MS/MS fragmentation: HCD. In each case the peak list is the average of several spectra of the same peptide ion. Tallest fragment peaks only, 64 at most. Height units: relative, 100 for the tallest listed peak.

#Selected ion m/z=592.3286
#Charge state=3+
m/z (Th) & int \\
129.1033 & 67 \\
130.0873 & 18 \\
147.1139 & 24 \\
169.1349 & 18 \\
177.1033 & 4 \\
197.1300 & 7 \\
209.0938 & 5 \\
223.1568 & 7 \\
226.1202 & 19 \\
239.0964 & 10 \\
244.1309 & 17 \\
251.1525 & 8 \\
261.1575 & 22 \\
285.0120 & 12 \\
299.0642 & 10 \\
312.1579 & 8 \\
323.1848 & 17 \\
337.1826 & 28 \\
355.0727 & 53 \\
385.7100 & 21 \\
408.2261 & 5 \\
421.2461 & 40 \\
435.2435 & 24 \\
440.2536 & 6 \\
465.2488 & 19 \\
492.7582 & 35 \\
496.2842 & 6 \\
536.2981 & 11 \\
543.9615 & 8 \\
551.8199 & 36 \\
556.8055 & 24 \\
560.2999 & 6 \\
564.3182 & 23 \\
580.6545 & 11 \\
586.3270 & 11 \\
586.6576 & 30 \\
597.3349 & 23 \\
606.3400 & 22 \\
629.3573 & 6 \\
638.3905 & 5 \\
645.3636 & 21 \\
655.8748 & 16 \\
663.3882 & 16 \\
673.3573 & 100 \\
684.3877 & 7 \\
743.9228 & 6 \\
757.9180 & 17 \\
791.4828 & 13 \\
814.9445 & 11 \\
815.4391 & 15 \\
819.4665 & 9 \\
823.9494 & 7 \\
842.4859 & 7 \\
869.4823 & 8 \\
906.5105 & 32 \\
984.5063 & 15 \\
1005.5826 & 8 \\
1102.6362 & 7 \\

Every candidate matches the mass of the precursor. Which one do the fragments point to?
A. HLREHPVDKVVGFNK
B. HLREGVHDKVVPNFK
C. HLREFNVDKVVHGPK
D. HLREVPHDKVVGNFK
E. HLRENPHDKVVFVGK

Final answer: A, HLREHPVDKVVGFNK. In terms of matched b and y ions, the counts are 27 for A, 8 for B, 6 for C, 19 for D and 5 for E.

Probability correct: 99%
Peaks accounted for: y1 at 147.11, y2 at 261.16, y3 at 408.23, y4 at 465.25, y5 at 564.32, y6 at 663.39, y7 at 791.48, y8 at 906.51, y9 at 1005.58, y10 at 1102.64, y10²⁺ at 551.82, y14²⁺ at 819.47, b2 at 251.15, b4 at 536.30, b5 at 673.36, b5²⁺ at 337.18, b6²⁺ at 385.71, b7 at 869.48, b7²⁺ at 435.24, b8 at 984.51, b8²⁺ at 492.76, b9²⁺ at 556.81, b10²⁺ at 606.34, b11²⁺ at 655.87, b12²⁺ at 684.39, b13²⁺ at 757.92, b14²⁺ at 814.94, y1-H2O at 129.10, y1-NH3 at 130.09, y2-NH3 at 244.13, b10-H2O²⁺ at 597.33, a2 at 223.16, a5 at 645.36, precursor-H2O³⁺ at 586.33, precursor-NH3³⁺ at 586.66, internal-PV-CO at 169.13, internal-PV at 197.13, internal-PVD at 312.16, internal-PVDK at 440.25, internal-PVDKVV at 638.39, b14²⁺ iso1 at 815.44